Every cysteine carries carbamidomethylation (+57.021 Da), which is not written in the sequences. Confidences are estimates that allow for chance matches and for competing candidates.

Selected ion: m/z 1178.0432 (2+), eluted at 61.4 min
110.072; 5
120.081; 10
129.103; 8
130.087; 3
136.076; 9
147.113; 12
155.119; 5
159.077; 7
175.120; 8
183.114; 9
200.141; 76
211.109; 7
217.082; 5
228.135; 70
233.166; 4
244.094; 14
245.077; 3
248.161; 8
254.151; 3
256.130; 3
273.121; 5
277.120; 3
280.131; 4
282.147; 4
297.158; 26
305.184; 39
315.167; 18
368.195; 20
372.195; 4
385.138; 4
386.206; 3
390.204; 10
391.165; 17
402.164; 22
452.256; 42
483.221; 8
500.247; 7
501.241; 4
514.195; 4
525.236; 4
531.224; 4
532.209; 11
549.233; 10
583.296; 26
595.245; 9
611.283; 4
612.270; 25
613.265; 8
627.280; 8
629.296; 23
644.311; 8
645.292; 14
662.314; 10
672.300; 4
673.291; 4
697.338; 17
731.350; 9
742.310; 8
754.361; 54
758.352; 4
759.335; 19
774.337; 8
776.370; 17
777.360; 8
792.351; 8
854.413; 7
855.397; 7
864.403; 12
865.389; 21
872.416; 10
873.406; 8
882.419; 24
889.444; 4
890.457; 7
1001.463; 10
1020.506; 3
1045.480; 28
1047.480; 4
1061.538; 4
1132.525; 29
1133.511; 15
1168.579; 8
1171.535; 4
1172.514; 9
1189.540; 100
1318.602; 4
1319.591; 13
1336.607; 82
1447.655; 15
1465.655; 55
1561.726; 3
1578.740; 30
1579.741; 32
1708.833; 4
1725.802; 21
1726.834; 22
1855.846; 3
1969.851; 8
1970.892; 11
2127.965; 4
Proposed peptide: NISANEFLEFGSYQGNMFGTK isolated at M+1
Chance of being right: 0.90
Monoisotopic mass: 2353.0685 Da; Backbone bonds with an ion: 19 of 20; Protein's organism: Homo sapiens; Neutral mass: 2354.072 Da (M+1 peak)
Ions assigned:
m/z 147.113: y1
m/z 248.161: y2
m/z 305.184: y3
m/z 452.256: y4
m/z 583.296: y5
m/z 697.338: y6
m/z 754.361: y7
m/z 882.419: y8
m/z 1045.480: y9
m/z 1132.525: y10
m/z 1189.540: y11
m/z 1336.607: y12
m/z 1465.655: y13
m/z 1578.740: y14
m/z 1725.802: y15
m/z 228.135: b2
m/z 315.167: b3
m/z 386.206: b4
m/z 500.247: b5
m/z 629.296: b6
m/z 776.370: b7
m/z 889.444: b8
m/z 129.103: y1-18
m/z 130.087: y1-17
m/z 864.403: y8-18
m/z 865.389: y8-17
m/z 1171.535: y11-18
m/z 1172.514: y11-17
m/z 1318.602: y12-18
m/z 1319.591: y12-17
m/z 1447.655: y13-18
m/z 1561.726: y14-17
m/z 854.413: y15-18^2+
m/z 211.109: b2-17
m/z 297.158: b3-18
m/z 368.195: b4-18
m/z 483.221: b5-17
m/z 611.283: b6-18
m/z 612.270: b6-17
m/z 758.352: b7-18
m/z 759.335: b7-17
m/z 872.416: b8-17
m/z 1001.463: b9-17
m/z 200.141: a2
m/z 159.077: SA internal
m/z 244.094: NE internal
m/z 273.121: SAN internal
m/z 277.120: EF internal
m/z 372.195: EFL-18 internal
m/z 390.204: EFL internal
m/z 391.165: NEF internal
m/z 402.164: SANE internal
m/z 120.081: immonium F
m/z 136.076: immonium Y
m/z 1579.741: y14 13C

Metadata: The sample was prepared from Homo sapiens. Enzyme used for proteolysis: trypsin. The peptide ions were fragmented by HCD.